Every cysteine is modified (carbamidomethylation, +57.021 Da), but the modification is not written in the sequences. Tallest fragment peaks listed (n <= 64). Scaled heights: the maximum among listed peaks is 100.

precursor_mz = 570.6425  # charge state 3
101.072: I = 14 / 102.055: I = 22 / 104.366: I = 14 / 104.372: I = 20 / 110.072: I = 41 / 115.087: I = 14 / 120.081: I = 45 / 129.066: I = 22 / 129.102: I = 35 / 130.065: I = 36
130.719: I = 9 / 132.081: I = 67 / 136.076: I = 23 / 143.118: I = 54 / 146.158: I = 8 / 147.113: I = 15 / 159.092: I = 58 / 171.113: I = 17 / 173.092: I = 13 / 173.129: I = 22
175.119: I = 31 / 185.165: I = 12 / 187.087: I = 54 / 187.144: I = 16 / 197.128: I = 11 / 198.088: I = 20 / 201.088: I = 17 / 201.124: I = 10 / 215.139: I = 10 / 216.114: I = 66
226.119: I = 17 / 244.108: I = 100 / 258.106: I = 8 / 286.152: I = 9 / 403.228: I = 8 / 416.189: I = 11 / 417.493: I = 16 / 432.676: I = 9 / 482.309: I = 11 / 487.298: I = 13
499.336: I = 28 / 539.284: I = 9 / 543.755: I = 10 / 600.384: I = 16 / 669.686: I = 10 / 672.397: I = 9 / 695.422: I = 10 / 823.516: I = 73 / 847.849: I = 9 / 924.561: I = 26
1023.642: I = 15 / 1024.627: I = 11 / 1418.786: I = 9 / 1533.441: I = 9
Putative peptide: GWAEGWVTPQVPVRK
Assignment confidence: highly likely
Modifications: none
Formula: C80H120N22O20
Theoretical neutral mass: 1708.9049 Da
Precursor mass error: +0.4 ppm
Protein match: Glutamate synthase [NADPH] small chain (BB4841, A0A0H3LRU8)
Location: 131-145
Taxon: Bordetella bronchiseptica
Neutral mass: 1708.906 Da
Fragment assignments:
101.072  Q immonium
102.055  E immonium
129.102  y1-H2O
147.113  y1
159.092  W immonium
216.114  a2
244.108  b2
258.106  internal AEG
482.309  y4-NH3
499.336  y4
823.516  y7
924.561  y8
1023.642  y9

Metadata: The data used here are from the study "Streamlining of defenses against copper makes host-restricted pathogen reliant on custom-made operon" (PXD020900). The sample was sourced from Bordetella bronchiseptica. Conditions of this sample: material: cells; medium: Stainer-Scholte medium. Protease used: trypsin. Data were collected on Q Exactive.